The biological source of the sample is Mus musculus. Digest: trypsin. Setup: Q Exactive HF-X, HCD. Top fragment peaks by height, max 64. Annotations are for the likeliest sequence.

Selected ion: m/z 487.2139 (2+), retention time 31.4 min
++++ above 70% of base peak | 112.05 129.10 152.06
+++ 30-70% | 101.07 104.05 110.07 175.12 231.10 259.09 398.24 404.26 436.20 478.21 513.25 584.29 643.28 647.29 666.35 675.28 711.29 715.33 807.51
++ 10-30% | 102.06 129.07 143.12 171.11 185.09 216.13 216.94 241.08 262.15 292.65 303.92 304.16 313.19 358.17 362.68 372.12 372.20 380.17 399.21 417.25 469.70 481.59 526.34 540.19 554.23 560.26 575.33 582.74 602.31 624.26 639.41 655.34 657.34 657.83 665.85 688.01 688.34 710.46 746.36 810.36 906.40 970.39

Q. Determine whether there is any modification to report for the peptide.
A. No, there is none to report.

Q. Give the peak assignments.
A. y1 +R = 175.12, y2 +S = 262.15, y3 +H = 399.21, y4 +N = 513.25, y5 +A = 584.29, y5^2 = 292.65, y6 +M = 715.33, y6^2 = 358.17, b2 +EE = 259.09, b2-18 = 241.08, b3-18 = 372.12, a1 = 102.06, a2 = 231.10, prec-18^2 = 478.21, immonium M = 104.05, immonium H = 110.07

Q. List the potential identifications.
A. EEMANHSR
Reliability: confident
Competing matches: none

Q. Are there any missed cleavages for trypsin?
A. None.

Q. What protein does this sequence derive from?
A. Keratin, type II cytoskeletal 7 (Krt7, Q9DCV7), residues 263 to 270.

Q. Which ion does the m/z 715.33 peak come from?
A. Assignment for m/z 715.33: y6, i.e. the last 6 residues (MANHSR), charge 1+.

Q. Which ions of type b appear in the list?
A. b2.